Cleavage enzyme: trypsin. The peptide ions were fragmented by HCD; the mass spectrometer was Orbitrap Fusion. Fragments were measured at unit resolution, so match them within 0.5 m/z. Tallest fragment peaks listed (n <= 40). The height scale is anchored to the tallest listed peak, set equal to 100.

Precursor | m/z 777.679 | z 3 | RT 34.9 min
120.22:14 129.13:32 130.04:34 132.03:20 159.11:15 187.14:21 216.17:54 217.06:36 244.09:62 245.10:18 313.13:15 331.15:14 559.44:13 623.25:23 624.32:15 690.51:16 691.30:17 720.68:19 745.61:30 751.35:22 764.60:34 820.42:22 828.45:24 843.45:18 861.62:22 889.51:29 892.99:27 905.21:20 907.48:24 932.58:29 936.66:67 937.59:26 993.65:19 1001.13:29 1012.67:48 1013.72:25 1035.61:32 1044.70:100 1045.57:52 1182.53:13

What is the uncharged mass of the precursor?
2330.015 Da = 3 × (m/z − 1.00728).

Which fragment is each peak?
  120.22 imm F
  129.13 y1-H2O
  130.04 y1-NH3
  159.11 imm W
  216.17 a2
  244.09 b2
  313.13 b3-H2O
  331.15 b3
  720.68 y13^2
  751.35 y6
  764.60 y14^2
  828.45 y15^2
  892.99 y16^2
  936.66 y17^2
  1001.13 y18^2
  1035.61 y10
  1044.70 y19^2
  1182.53 y11

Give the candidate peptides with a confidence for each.
GWSESEQSEEFGGGIATM(ox)ERK - 0.99

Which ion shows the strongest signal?
mz=1044.70; ion=y19^2; description=the last 19 residues (SESEQSEEFGGGIATMERK), charge 2+

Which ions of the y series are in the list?
y6, y10, y11, y13, y14, y15, y16, y17, y18 and y19.

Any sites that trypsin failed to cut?
Yes, 1: after R20.